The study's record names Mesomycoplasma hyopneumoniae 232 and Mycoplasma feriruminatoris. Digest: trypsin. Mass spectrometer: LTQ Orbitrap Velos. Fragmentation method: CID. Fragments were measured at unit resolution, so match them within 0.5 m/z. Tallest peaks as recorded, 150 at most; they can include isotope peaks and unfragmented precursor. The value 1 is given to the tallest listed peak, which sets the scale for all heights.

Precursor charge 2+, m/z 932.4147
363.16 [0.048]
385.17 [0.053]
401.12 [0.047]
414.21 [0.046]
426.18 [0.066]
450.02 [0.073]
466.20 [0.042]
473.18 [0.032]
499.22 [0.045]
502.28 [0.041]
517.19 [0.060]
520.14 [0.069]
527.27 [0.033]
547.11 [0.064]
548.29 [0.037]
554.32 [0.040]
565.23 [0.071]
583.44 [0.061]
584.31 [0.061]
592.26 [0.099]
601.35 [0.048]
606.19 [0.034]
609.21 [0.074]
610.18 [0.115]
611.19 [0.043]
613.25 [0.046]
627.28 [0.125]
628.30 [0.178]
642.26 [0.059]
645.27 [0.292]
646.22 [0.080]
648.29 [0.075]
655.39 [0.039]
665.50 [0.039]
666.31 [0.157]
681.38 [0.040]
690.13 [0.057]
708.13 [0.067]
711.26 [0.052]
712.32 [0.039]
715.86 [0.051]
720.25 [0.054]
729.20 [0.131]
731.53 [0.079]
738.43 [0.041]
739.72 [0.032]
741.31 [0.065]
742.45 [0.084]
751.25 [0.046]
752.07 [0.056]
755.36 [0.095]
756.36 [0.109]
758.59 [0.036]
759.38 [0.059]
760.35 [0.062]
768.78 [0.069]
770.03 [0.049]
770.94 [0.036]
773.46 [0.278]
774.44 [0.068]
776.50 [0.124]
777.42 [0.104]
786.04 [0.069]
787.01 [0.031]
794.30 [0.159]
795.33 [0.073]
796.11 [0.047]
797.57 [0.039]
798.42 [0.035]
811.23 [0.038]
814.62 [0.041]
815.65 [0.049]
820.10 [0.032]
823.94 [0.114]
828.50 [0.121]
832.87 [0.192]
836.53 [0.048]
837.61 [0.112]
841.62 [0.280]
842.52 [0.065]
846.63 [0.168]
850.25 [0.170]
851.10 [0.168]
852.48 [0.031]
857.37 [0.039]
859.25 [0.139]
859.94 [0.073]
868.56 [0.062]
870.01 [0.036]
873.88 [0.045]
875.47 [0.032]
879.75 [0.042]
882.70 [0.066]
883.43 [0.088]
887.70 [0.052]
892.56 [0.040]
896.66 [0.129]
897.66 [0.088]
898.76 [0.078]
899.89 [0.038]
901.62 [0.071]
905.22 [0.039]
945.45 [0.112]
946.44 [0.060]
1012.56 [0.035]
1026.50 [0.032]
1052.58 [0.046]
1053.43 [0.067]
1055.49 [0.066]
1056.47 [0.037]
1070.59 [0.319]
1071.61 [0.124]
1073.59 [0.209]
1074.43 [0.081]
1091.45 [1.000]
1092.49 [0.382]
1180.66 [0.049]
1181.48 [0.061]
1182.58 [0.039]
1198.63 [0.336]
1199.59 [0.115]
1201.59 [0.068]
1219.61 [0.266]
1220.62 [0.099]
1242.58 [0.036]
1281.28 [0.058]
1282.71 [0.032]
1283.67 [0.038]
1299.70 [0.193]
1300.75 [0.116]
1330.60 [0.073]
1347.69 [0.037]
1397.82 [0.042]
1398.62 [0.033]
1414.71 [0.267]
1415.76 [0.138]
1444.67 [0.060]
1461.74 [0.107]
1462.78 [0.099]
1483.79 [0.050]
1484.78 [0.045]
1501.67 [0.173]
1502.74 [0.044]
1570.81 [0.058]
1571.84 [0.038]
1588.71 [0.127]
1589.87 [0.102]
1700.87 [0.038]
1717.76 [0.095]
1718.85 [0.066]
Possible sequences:
- ATTENQKPAEQTDSSEQ (confident)
Modified residues: none; Molecular formula: C73H118N22O35; Mass error: +1.0 ppm; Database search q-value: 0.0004; Protein's organism: Mesomycoplasma hyopneumoniae; Specificity: one end was not made by the enzyme; Stretches of unproven order: A1-T2, T3-E4, P8-E10
Peak assignments:
* 1091.45 = y10
* 1092.49 = y10 isotope
* 1198.63 = b11
* 1070.59 = b10
* 645.27 = b6
* 773.46 = b7
* 1414.71 = b13
* 1219.61 = y11
* 1299.70 = b12
* 628.30 = b6-NH3
* 1501.67 = b14
* 846.63 = y15++
* 794.30 = y7
* 666.31 = y6
* 1415.76 = b13 isotope
* 1588.71 = b15
* 627.28 = b6-H2O
* 1071.61 = b10 isotope
* 1300.75 = b12 isotope
* 1199.59 = b11 isotope
* 837.61 = y15-H2O++
* 756.36 = b7-NH3
* 1461.74 = y13
* 1589.87 = b15 isotope
* 1462.78 = y13 isotope
* 1220.62 = y11 isotope
* 755.36 = b7-H2O
* 1717.76 = b16
* 646.22 = b6 isotope
* 648.29 = y6-H2O
* 795.33 = y7 isotope
* 1330.60 = y12-NH3
* 565.23 = y5
* 1201.59 = y11-H2O
* 774.44 = b7 isotope
* 1718.85 = b16 isotope
* 1444.67 = y13-NH3
* 517.19 = b5
* 1570.81 = b15-H2O
* 385.17 = b4-H2O
* 1483.79 = b14-H2O
* 1180.66 = b11-H2O
* 363.16 = y3
* 1052.58 = b10-H2O
* 499.22 = b5-H2O
* 1502.74 = b14 isotope
* 1571.84 = b15-H2O isotope
* 1347.69 = y12
* 1282.71 = b12-NH3
* 852.48 = b8-H2O